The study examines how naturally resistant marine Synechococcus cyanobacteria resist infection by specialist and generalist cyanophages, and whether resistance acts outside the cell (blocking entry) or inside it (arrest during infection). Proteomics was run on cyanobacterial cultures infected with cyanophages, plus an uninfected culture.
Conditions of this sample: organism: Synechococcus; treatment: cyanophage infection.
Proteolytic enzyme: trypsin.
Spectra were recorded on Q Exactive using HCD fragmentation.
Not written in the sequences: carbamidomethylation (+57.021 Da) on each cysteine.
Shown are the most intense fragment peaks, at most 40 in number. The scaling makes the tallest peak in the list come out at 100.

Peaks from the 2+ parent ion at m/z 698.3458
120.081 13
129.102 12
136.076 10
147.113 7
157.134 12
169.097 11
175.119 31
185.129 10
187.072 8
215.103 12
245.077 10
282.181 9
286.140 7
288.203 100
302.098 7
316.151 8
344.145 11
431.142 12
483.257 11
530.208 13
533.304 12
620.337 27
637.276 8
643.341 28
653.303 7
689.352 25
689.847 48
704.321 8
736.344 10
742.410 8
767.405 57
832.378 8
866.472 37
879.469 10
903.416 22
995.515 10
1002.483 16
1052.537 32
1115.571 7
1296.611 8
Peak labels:
120.081 → F immonium
175.119 → y1
215.103 → b2
286.140 → internal GEV
302.098 → internal N(deam)EG
316.151 → a3
344.145 → b3
431.142 → internal N(deam)EGE
530.208 → b5
533.304 → y5
620.337 → y6
767.405 → y7
866.472 → y8
995.515 → y9
1052.537 → y10
1296.611 → y12
Top hit: VN(deam)EGEVFSGSITR (very high, 99%)
Modifications: deamidation on N2
Intensity explained: 42%
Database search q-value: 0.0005